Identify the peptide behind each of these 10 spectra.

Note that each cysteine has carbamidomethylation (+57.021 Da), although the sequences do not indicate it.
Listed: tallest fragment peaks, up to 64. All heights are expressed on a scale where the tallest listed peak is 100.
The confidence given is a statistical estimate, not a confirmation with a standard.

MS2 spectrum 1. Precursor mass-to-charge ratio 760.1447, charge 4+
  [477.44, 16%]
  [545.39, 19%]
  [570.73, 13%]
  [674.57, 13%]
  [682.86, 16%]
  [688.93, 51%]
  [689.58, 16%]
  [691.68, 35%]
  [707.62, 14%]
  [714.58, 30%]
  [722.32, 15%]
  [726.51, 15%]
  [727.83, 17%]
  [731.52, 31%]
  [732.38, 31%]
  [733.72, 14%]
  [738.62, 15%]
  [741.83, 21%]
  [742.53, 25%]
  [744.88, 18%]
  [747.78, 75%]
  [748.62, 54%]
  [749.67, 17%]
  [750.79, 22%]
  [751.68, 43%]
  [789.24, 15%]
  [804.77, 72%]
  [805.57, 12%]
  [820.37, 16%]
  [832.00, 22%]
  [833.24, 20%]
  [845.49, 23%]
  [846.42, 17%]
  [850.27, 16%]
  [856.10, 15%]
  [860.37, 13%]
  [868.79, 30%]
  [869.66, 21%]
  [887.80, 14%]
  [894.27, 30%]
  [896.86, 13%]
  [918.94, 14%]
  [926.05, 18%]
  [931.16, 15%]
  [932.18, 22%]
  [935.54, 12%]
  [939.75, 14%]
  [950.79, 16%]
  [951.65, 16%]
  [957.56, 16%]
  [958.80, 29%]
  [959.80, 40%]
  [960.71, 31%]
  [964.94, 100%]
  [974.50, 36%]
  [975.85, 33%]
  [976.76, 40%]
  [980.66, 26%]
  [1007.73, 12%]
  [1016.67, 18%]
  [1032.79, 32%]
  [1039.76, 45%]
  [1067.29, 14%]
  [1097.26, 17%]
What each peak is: 545.39 y5; 674.57 y6 +E; 731.52 y7 +G; 845.49 y8 +N; 974.50 y9 +E; 726.51 b6; 477.44 b8^2 +NI; 691.68 b12^2; 804.77 b14^2 +LI; 868.79 b16^2 +GA; 975.85 b18^2 +TN; 1032.79 b19^2 +I; 688.93 b19^3; 1097.26 b20^2 +E; 935.54 b8-18
What it could be:
  FRGHLDNISNNLLIGATNIENGEANNVK (0.99)

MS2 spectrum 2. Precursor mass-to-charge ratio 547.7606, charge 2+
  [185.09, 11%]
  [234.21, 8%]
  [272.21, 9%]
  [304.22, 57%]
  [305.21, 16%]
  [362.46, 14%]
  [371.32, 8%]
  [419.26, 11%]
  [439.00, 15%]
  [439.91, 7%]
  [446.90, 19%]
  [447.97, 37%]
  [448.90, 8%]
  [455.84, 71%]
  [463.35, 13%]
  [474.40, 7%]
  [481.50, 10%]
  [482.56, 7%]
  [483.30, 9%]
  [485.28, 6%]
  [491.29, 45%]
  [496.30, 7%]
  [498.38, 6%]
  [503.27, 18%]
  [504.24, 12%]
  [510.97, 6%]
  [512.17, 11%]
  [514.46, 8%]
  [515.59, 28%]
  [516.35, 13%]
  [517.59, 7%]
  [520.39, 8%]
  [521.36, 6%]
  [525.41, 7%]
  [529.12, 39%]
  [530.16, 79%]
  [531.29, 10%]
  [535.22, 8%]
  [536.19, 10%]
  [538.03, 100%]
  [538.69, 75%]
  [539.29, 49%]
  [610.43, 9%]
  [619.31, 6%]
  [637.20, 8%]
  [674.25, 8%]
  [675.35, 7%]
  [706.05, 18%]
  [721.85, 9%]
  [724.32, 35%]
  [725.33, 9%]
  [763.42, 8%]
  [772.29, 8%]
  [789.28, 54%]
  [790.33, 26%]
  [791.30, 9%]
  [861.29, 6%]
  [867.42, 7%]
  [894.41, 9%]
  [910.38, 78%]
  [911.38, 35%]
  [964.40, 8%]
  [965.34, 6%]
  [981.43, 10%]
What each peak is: 234.21 y2 +SK; 305.21 y3 +A; 463.35 y5 +TG; 610.43 y6 +M[+15.9949]; 724.32 y7 +N; 910.38 y9 +GE; 455.84 y9^2; 981.43 y10 +A; 491.29 y10^2; 185.09 b2 +LA; 371.32 b4 +GE; 485.28 b5 +N; 861.29 b9; 446.90 y9-18^2; 964.40 y10-17; 772.29 b8-18; 538.69 p-18^2; 725.33 y7 isotope; 911.38 y9 isotope; 965.34 y10-17 isotope
What it could be:
  LAGENM[+15.9949]TGASK (0.99)

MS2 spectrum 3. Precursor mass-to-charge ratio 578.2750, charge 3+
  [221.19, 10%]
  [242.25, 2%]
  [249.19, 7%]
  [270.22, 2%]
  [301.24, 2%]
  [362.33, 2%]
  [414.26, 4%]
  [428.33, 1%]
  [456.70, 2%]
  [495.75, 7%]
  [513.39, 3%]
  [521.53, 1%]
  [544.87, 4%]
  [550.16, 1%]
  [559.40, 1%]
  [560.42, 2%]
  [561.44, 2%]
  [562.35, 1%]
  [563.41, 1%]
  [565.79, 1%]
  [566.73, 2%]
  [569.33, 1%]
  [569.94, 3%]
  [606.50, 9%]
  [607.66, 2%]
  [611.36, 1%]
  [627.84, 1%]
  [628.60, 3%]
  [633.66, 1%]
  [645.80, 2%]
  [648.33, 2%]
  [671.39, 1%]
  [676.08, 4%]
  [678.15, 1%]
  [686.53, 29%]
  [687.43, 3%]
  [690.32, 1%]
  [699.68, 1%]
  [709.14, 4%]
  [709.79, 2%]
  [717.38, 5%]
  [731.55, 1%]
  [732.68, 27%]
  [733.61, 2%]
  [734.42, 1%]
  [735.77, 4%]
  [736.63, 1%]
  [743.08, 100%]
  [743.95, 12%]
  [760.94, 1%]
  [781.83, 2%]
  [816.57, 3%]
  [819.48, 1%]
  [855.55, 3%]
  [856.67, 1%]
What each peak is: 456.70 y7^2; 513.39 y8^2 +I; 606.50 y9^2 +W; 686.53 y10^2 +C; 743.08 y11^2 +L; 495.75 y11^3; 816.57 y12^2 +F; 249.19 b2 +TF; 362.33 b3 +L; 221.19 a2
What it could be:
  TFLCWINEEDHLR (0.99)

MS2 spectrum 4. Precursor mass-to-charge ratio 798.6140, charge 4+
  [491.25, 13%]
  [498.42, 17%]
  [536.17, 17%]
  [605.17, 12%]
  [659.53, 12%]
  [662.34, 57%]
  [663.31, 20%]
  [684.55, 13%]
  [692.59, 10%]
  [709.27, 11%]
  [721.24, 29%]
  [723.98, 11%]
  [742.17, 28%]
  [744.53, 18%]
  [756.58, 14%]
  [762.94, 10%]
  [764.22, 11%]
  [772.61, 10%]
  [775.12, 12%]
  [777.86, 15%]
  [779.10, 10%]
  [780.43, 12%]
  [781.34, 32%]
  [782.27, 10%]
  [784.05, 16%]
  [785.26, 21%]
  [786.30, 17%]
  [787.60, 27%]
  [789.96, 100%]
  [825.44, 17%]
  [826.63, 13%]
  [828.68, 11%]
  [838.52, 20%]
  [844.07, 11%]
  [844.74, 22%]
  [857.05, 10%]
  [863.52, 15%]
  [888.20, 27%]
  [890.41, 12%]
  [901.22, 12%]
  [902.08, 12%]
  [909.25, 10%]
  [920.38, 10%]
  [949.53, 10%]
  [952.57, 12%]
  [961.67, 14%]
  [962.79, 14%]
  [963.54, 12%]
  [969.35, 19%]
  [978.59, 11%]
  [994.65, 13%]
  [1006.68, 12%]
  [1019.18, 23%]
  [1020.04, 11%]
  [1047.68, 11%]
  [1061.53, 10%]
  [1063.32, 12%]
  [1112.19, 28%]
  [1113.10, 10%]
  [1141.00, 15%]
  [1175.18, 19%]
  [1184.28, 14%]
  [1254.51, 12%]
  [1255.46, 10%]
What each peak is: 491.25 y5; 605.17 y6 +N; 662.34 y7 +G; 825.44 y8 +Y; 969.35 y10 +GS; 909.25 y18^2; 890.41 b8; 723.98 b13^2; 888.20 b16^2 +AEQ; 961.67 b17^2 +F; 1019.18 b18^2 +D; 1047.68 b19^2 +G; 1112.19 b20^2 +E; 1184.28 b22^2 +GS; 789.96 b22^3; 663.31 y7 isotope
What it could be:
  LKDAEFADPYKPAAEQFDGEGSYGNGGAMR (0.99)

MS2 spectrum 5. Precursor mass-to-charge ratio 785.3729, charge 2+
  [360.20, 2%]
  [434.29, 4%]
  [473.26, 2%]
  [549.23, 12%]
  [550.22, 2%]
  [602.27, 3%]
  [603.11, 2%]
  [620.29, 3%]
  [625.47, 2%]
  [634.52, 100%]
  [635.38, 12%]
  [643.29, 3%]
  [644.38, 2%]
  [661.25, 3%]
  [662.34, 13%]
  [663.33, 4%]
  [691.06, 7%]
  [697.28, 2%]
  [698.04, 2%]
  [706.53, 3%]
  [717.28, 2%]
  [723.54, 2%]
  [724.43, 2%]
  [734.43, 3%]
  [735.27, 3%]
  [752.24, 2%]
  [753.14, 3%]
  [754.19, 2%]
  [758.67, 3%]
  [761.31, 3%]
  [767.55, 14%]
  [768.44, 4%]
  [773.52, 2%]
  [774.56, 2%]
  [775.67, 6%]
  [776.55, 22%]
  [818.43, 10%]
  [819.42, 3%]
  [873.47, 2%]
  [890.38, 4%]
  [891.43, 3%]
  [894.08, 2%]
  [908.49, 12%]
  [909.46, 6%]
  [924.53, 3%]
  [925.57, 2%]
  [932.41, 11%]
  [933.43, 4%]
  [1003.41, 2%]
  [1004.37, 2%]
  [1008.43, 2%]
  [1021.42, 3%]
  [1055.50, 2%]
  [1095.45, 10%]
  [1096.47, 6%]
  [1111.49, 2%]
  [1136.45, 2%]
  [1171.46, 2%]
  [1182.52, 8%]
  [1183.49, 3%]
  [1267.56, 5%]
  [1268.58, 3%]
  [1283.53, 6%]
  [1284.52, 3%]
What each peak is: 434.29 y3 +CVR; 549.23 y4 +D; 662.34 y5 +I; 761.31 y6 +V; 818.43 y7 +G; 932.41 y8 +N; 1095.45 y9 +Y; 1182.52 y10 +S; 1283.53 y11 +T; 752.24 b7; 908.49 b9 +GV; 1021.42 b10 +I; 1136.45 b11 +D; 620.29 b6-18; 890.38 b9-18; 1003.41 b10-18; 776.55 p-18^2; 550.22 y4 isotope; 663.33 y5 isotope; 819.42 y7 isotope; 909.46 b9 isotope; 933.43 y8 isotope; 1096.47 y9 isotope; 1183.49 y10 isotope; 1284.52 y11 isotope
What it could be:
  TGQTSYNGVIDCVR (0.99)

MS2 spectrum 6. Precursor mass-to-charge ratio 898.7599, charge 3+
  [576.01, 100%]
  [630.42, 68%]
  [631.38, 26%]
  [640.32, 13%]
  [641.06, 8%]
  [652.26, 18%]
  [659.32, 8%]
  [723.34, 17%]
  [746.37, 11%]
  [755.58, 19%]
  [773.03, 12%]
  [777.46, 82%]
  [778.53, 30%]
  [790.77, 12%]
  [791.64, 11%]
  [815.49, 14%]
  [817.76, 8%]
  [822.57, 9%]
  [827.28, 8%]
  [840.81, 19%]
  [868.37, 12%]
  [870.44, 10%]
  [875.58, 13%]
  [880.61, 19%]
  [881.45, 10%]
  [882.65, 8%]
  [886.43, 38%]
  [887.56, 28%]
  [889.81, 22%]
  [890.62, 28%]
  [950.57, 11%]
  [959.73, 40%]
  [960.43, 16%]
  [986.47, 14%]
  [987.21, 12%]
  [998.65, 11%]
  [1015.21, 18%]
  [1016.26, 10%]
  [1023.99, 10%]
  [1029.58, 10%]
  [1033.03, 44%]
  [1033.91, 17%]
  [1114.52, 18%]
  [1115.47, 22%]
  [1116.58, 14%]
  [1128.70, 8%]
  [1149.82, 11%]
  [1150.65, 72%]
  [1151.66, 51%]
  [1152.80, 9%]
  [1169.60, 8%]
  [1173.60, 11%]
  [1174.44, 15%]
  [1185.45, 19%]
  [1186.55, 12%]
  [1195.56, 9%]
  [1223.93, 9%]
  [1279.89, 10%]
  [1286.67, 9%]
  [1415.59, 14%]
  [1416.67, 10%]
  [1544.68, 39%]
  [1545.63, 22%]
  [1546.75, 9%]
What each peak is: 630.42 y6; 777.46 y7 +F; 890.62 y8 +L; 1150.65 y10 +PY; 576.01 y10^2; 755.58 y13^2 +TEE; 840.81 y15^2 +VA; 986.47 y17^2 +YE; 652.26 b6; 723.34 b7 +A; 886.43 b8 +Y; 1114.52 b10 +EV; 1185.45 b11 +A; 1286.67 b12 +T; 1415.59 b13 +E; 1544.68 b14 +E; 773.03 b14^2; 959.73 b17^2 +PYL; 1033.03 b18^2 +F; 1173.60 b21^2 +PLA; 868.37 b8-18; 950.57 b17-18^2; 1023.99 b18-18^2; 631.38 y6 isotope; 778.53 y7 isotope; 1151.66 y10 isotope; 1186.55 b11 isotope; 1416.67 b13 isotope; 1545.63 b14 isotope
What it could be:
  GDGQMYAYEVATEEPYLFPLATTK (0.99)

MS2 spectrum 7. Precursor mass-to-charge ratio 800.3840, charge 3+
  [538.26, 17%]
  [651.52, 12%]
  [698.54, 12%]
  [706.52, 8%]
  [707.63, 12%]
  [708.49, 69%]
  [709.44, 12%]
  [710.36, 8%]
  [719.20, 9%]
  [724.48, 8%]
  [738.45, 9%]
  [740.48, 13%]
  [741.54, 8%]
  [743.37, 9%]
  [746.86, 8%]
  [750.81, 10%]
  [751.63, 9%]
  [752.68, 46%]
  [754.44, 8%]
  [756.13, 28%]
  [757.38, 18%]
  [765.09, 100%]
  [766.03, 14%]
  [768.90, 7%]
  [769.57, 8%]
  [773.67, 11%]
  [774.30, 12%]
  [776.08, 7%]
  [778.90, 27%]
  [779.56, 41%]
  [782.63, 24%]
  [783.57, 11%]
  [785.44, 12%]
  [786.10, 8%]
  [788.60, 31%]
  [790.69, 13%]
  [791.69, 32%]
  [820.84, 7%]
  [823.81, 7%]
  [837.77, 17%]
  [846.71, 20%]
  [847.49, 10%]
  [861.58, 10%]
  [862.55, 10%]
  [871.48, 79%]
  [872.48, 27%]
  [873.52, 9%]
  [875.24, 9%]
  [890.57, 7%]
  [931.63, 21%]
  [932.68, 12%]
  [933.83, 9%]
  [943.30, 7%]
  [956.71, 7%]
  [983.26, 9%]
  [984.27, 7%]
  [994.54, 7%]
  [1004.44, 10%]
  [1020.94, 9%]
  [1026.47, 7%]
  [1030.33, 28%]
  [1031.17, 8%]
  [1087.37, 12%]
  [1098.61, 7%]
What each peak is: 538.26 y4; 871.48 y7 +YGI; 1098.61 y9 +NI; 698.54 y12^2 +PEA; 757.38 b6; 1004.44 b8 +CS; 765.09 b13^2; 846.71 b14^2 +Y; 875.24 b15^2 +G; 931.63 b16^2 +I; 651.52 b11^2 or y5; 708.49 y6 or b12^2; 872.48 y7 isotope
What it could be:
  ITEHYLCSPEANIYGIDFTR (0.90)

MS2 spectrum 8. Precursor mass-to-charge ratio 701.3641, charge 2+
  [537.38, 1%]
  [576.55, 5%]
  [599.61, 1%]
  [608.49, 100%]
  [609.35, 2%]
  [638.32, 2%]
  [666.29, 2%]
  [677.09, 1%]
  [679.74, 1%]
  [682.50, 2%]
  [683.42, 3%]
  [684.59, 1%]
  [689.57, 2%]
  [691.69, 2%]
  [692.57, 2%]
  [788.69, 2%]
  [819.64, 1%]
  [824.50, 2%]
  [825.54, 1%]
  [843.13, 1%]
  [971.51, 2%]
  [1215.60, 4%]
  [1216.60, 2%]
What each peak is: 824.50 y6; 1215.60 y9 +PFF; 608.49 y9^2; 692.57 p-18^2; 825.54 y6 isotope; 1216.60 y9 isotope
What it could be:
  SVPFFWTVQYK (0.99)

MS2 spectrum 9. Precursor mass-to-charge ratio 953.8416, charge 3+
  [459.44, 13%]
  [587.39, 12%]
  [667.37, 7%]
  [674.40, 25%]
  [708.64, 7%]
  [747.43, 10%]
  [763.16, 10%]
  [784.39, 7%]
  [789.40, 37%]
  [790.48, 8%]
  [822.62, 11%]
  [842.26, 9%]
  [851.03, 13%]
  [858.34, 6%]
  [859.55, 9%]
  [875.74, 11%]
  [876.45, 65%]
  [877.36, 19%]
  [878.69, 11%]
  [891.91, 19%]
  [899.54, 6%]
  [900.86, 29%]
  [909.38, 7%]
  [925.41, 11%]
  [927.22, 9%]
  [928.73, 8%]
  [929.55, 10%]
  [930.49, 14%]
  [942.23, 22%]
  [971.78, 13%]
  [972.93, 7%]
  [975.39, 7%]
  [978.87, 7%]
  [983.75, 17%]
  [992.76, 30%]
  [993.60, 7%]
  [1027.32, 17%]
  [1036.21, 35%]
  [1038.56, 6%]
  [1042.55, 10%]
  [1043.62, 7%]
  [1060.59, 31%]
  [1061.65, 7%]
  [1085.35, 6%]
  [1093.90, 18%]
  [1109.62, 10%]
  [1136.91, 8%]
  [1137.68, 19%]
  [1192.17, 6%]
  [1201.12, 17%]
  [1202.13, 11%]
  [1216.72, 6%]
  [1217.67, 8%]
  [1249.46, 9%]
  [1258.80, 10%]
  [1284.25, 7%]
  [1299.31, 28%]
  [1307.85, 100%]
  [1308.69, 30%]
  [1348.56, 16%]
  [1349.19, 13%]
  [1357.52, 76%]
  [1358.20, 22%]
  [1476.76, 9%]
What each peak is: 459.44 y4; 587.39 y5 +Q; 674.40 y6 +S; 789.40 y7 +D; 876.45 y8 +S; 1060.59 y10 +LA; 1216.72 y12 +GV; 747.43 b6; 851.03 b16^2; 900.86 b17^2 +V; 992.76 b19^2 +LA; 1036.21 b20^2 +S; 1093.90 b21^2 +D; 1201.12 b23^2 +SQ; 1307.85 b25^2 +NV; 1357.52 b26^2 +V; 929.55 y9-18; 930.49 y9-17; 1042.55 y10-18; 763.16 b14-18^2; 983.75 b19-18^2; 1027.32 b20-18^2; 1192.17 b23-18^2; 822.62 b15^2 or y17-18^2; 790.48 y7 isotope; 877.36 y8 isotope; 1061.65 y10 isotope
What it could be:
  NIYDQLKPIIAGSETGVLASDSQNVVK (0.99)

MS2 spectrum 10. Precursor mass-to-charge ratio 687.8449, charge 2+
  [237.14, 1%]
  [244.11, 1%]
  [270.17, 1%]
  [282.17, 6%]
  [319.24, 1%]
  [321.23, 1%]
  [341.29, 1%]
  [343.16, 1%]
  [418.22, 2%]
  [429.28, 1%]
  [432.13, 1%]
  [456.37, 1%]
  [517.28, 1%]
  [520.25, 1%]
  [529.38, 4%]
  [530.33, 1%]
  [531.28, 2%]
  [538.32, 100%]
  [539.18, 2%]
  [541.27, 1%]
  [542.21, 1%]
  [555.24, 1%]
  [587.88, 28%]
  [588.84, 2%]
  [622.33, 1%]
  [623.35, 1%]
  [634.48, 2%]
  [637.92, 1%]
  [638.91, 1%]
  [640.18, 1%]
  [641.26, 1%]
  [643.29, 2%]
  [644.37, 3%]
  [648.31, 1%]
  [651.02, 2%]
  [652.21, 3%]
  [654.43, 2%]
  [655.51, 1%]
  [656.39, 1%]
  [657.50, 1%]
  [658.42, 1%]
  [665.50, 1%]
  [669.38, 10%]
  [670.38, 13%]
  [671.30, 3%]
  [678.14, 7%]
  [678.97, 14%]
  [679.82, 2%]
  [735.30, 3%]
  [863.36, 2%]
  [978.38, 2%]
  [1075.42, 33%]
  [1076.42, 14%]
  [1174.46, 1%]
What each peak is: 735.30 y7; 1075.42 y10 +PDQ; 538.32 y10^2; 587.88 y11^2 +V; 529.38 y10-18^2; 282.17 b3-18; 678.97 p-18^2; 1076.42 y10 isotope
What it could be:
  VTVPDQSQQASSK (0.99)

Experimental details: The biological source of the sample is Magallana gigas. Digest: trypsin. Fragment tolerance: 0.5 m/z.